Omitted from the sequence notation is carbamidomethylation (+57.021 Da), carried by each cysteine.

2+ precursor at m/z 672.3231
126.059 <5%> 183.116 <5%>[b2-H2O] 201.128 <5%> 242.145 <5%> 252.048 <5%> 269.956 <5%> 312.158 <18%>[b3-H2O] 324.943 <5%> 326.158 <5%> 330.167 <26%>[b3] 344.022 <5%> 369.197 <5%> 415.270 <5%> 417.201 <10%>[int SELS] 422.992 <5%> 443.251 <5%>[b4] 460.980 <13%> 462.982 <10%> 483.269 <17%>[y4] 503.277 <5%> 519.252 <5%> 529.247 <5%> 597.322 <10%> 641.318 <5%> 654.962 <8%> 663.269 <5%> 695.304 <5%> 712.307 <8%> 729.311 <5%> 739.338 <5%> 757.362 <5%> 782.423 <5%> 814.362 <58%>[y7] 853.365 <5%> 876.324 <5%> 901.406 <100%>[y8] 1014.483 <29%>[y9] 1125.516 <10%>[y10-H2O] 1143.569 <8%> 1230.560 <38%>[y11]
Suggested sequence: ISELSGCNPNPR
Assignment confidence: strong
Molecular formula: C54H90N18O20S
Precursor mass error: +1.3 ppm
Bonds covered: 5 of 11
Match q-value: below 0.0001

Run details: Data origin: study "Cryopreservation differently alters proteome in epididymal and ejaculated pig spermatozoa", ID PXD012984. The sample analysed here came from Sus scrofa domesticus. Sperm pellets extracted in urea/thiourea/CHAPS buffer, cleaned by 1D SDS-PAGE, in-gel trypsin digestion; nanoLC C18 180 min gradient on TripleTOF 5600, data-dependent acquisition for the spectral library and SWATH for quantification. Recorded for this sample: material: spermatozoa. Proteins were digested with trypsin. Spectra were acquired on TripleTOF 5600.